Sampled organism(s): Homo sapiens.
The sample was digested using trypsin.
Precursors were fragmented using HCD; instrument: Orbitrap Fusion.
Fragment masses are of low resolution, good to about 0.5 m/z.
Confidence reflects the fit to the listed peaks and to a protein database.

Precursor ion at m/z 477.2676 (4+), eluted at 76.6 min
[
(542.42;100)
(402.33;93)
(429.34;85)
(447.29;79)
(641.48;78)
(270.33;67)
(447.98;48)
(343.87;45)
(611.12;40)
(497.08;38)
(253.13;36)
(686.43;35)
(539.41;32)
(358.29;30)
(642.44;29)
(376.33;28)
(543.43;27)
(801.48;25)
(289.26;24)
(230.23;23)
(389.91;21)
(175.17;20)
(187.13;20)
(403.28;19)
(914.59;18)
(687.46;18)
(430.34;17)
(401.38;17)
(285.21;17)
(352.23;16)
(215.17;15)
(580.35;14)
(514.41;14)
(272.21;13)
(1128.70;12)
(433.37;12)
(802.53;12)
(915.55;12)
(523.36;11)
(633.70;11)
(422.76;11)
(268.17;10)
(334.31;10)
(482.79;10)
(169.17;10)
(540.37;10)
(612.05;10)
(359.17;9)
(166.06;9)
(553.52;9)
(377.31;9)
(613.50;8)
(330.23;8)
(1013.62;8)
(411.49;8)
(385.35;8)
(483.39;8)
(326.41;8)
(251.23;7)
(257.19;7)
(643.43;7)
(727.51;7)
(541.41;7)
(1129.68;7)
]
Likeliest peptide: (tmt)-QALVHDVLDFHLNR (prob. 0.99)
Mods: a TMT 6/10/11-plex tag on the N-terminus
Formula: C83[13C]4H137N24[15N]O23
Theoretical neutral mass: 1905.0424 Da
Precursor error: -0.6 ppm
Termini: one end was not made by the enzyme
Order not fixed by the main ion series: none
Annotation: b3 at 542.42 | y3 at 402.33 | b2 at 429.34 | b6++ at 447.29 | b4 at 641.48 | y4++ at 270.33 | y5++ at 343.87 | b9++ at 611.12 | b7++ at 497.08 | y5 at 686.43 | y4 at 539.41 | b1 at 358.29 | b4 M+1 at 642.44 | b3 M+1 at 543.43 | y6 at 801.48 | y2 at 289.26 | b5++ at 389.91 | y1 at 175.17 | y3 M+1 at 403.28 | y7 at 914.59 | y5 M+1 at 687.46 | b2 M+1 at 430.34 | a2 or y6++ at 401.38 | a3 at 514.41 | y2-NH3 at 272.21 | y9 at 1128.70 | y6 M+1 at 802.53 | y7 M+1 at 915.55 | y10++ at 633.70 | y10+++ at 422.76 | y4 M+1 at 540.37 | b1 M+1 at 359.17 | b8++ at 553.52 | a4 at 613.50 | a1 at 330.23 | y8 at 1013.62 | y3-NH3 at 385.35 | y9 M+1 at 1129.68